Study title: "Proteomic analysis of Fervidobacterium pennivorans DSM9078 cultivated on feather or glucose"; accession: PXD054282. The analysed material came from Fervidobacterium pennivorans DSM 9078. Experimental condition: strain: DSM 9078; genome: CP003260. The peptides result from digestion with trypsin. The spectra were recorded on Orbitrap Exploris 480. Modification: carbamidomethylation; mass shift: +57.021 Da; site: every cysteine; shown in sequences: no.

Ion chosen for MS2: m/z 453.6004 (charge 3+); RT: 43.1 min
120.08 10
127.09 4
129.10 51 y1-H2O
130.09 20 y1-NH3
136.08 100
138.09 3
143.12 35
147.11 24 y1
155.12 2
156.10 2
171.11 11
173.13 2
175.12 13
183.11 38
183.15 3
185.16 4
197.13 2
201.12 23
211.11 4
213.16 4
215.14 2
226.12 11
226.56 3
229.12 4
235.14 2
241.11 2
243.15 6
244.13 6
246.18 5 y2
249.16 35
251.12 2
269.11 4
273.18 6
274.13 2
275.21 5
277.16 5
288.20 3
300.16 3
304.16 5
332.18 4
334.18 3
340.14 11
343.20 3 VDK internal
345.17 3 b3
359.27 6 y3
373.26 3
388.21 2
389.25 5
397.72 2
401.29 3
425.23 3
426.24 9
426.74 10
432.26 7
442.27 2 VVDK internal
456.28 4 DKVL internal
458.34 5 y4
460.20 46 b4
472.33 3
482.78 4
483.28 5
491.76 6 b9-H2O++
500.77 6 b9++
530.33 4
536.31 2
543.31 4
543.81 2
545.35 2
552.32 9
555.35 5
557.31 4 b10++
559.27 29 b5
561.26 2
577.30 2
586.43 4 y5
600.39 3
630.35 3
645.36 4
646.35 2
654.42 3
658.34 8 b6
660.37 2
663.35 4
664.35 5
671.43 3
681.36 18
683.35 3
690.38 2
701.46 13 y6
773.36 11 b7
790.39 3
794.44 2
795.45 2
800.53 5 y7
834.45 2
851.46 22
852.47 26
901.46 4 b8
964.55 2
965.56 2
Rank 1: RGMDVVDKVLVK (near certain, 99%)
Elemental formula: C59H107N17O17S | Calculated mass: 1357.7752 Da | Cleavages seen: 9 of 11 | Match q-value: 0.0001 | Taxon: Fervidobacterium pennivorans
Looks chimeric with: EVYIGIEYNKK (3+, m/z 452.58): 229.12 [b2]; 275.21 [y2]; 389.25 [y3]; 552.32 [y4]; 681.36 [y5]; 851.46 [y7]; 964.55 [y8]